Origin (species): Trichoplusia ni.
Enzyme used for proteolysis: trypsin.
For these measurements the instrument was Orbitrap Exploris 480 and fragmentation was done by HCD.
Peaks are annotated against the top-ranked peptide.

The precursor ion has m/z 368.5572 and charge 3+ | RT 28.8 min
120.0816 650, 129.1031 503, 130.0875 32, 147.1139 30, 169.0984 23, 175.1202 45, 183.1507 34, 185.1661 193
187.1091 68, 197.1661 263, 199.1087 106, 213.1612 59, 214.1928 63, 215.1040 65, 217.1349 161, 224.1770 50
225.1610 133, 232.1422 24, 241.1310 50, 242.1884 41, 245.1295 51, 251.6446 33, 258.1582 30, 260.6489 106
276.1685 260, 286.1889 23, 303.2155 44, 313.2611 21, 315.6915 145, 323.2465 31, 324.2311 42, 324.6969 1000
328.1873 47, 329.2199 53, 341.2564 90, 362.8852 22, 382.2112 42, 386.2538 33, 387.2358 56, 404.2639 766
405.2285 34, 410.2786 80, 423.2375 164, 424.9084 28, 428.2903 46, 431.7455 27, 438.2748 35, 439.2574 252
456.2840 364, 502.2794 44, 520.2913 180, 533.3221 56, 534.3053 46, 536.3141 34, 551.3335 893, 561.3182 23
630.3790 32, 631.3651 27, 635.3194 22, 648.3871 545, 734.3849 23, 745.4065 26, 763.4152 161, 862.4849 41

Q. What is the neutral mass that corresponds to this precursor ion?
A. Neutral mass = 3 × (m/z − 1.00728) = 1102.650 Da.

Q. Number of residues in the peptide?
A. It has 9 residues.

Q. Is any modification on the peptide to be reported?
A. No modification to report.

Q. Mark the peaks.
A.
* 324.6969 = y5++
* 551.3335 = y4
* 404.2639 = y3
* 120.0816 = Imm-F
* 648.3871 = y5
* 129.1031 = y1-H2O
* 456.2840 = b4
* 276.1685 = y4++
* 439.2574 = b4-NH3
* 185.1661 = internal-IV-CO
* 217.1349 = internal-PF-CO
* 763.4152 = y6
* 315.6915 = y5-H2O++
* 225.1610 = b2-NH3
* 341.2564 = b3
* 187.1091 = internal-VD-CO
* 215.1040 = internal-VD
* 214.1928 = a2
* 213.1612 = internal-IV
* 387.2358 = y3-NH3
* 533.3221 = y4-H2O
* 245.1295 = internal-PF
* 224.1770 = b2-H2O
* 328.1873 = internal-IVD
* 534.3053 = y4-NH3
* 428.2903 = a4
* 502.2794 = internal-PFTR
* 303.2155 = y2
* 382.2112 = y6++
* 324.2311 = b3-NH3
* 242.1884 = b2
* 862.4849 = y7
* 438.2748 = b4-H2O
* 536.3141 = b5-NH3
* 405.2285 = internal-FTR
* 386.2538 = y3-H2O
* 630.3790 = y5-H2O
* 130.0875 = y1-NH3
* 323.2465 = b3-H2O
* 147.1139 = y1
* 258.1582 = internal-TR
* 631.3651 = y5-NH3
* 431.7455 = y7++
* 745.4065 = y6-H2O
* 286.1889 = y2-NH3
* 362.8852 = prec-NH3+++
* 313.2611 = a3

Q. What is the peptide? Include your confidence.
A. KIVDPFTRK (0.99)

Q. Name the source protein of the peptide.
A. Small ribosomal subunit protein eS1 (LOC113498677, A0A7E5W2S7), residues 20 to 28.

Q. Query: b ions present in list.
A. b2, b3 and b4.